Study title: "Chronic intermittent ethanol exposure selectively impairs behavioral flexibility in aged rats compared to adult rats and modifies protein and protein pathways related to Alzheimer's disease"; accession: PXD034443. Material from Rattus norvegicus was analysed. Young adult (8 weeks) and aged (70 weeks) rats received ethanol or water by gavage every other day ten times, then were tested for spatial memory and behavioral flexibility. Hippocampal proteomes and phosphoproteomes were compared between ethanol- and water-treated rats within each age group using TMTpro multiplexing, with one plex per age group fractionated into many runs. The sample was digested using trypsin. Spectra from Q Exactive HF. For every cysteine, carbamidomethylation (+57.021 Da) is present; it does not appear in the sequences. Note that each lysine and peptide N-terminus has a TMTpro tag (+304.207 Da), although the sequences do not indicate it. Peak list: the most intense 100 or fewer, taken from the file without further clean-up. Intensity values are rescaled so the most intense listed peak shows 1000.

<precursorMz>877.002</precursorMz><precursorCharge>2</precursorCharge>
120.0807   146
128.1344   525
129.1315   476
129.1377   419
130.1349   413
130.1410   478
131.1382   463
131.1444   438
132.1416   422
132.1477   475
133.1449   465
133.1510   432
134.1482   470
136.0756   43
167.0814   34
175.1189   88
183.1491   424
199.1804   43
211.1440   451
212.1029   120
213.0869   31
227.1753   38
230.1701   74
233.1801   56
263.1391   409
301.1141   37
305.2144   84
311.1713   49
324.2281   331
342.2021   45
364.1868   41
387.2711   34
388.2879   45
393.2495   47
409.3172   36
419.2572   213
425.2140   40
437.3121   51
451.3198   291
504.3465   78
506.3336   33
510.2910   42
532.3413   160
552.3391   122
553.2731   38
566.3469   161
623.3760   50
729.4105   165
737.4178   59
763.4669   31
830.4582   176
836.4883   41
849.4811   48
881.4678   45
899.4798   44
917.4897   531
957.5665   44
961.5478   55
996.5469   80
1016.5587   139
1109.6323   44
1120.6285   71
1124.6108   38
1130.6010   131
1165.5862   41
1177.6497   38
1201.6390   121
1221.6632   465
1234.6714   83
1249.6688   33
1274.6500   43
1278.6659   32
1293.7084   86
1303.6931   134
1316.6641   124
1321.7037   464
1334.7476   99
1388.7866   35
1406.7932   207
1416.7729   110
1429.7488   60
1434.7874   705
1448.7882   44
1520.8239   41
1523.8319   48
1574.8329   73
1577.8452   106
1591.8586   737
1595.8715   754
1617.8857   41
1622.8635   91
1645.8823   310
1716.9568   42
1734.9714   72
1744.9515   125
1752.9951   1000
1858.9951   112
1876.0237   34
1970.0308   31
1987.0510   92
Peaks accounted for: 1752.9951: prec | 128.1344: reporter | 130.1410: reporter | 129.1315: reporter | 132.1477: reporter | 134.1482: reporter | 133.1449: reporter | 1221.6632: y10 | 131.1382: reporter | 131.1444: reporter | 133.1510: reporter | 132.1416: reporter | 129.1377: reporter | 130.1349: reporter | 419.2572: b1 | 532.3413: b2 | 120.0807: imm(F) | 1334.7476: y11 | 175.1189: y1 | 305.2144: cleaved tag | 996.5469: b6 | 504.3465: a2 | 961.5478: y8 | 849.4811: b5 | 1109.6323: b7 | 136.0756: imm(Y) | 1124.6108: y9 | 387.2711: y3
Candidate sequences:
1. NLPYGFIQELVR, 90%
PTMs: only the fixed ones; Monoisotopic mass: 1751.9895 Da; Bond coverage: 9 of 11; Measured neutral mass: 1751.989 Da; Residues whose order the peaks leave open: Q8-E9, L10-V11